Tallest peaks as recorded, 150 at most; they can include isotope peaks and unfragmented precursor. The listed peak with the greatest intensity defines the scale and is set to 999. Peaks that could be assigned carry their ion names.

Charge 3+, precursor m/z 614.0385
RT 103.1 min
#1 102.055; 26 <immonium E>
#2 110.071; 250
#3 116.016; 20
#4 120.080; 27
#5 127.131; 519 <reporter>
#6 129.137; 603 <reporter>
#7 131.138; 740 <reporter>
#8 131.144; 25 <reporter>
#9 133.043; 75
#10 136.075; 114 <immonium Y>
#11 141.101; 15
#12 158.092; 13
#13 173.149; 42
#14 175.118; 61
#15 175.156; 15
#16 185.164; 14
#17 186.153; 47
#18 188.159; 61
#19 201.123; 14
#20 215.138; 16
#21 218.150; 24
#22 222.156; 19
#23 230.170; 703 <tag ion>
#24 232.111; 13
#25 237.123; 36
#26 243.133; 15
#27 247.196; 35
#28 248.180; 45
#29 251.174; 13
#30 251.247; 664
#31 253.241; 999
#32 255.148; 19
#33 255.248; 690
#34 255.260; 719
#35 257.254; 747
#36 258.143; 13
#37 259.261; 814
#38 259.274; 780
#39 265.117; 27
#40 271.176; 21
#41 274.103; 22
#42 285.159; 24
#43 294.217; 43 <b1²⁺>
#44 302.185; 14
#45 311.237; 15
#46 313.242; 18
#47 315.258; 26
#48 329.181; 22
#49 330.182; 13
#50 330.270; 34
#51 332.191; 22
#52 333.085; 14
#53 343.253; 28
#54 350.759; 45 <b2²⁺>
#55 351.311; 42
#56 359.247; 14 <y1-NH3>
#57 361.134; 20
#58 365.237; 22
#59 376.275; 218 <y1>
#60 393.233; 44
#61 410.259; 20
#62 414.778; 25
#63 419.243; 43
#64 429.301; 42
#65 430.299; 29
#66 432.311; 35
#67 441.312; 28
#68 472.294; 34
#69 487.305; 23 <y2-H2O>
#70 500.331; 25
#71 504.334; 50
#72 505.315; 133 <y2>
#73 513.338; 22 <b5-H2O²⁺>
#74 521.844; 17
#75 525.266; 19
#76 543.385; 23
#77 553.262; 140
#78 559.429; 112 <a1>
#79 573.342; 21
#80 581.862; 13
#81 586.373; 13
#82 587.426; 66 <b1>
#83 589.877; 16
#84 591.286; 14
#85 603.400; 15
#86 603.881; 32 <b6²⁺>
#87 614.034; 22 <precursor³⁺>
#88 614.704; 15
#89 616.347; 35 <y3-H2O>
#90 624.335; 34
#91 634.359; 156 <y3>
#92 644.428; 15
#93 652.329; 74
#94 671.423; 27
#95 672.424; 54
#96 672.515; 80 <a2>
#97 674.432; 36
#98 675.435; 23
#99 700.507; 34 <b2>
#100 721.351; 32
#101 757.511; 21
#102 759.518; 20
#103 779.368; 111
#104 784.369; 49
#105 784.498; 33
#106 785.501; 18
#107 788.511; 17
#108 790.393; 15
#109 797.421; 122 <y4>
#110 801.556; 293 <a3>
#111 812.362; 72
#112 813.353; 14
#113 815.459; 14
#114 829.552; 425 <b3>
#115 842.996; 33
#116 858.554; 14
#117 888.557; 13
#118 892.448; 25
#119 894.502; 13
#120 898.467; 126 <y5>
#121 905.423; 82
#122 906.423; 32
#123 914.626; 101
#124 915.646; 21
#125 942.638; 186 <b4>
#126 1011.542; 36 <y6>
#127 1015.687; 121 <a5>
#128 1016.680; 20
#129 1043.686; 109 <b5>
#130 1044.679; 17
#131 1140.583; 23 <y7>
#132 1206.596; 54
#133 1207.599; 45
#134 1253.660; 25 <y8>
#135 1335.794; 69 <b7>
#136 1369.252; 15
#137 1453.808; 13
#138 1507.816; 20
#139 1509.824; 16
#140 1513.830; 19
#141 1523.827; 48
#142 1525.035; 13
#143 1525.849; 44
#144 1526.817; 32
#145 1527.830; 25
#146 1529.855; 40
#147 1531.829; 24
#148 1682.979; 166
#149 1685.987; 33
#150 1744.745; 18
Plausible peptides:
1. (tmt)-K(tmt)LELTYEEK(tmt) (prob. 0.99)
Modifications: a TMT 6/10/11-plex tag on the N-terminus, a TMT 6/10/11-plex tag on K1 and a TMT 6/10/11-plex tag on K9
Formula: C76[13C]12H145N14[15N]3O24
Precursor error: -1.4 ppm
Matched intensity: 37%

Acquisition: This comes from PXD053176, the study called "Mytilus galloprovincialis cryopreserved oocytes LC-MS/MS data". Organism of origin: Mytilus galloprovincialis. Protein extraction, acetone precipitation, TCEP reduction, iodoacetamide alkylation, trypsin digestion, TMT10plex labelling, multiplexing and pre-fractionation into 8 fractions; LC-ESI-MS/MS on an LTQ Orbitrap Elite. Sample conditions: material: oocytes; multiplexed conditions: seawater control, DMSO 1.5 M, ethylene glycol 1.5 M, each cryoprotectant with flash freezing or monitored slow freezing; fraction: 5. For digestion, trypsin was used. Instrument | LTQ Orbitrap Elite.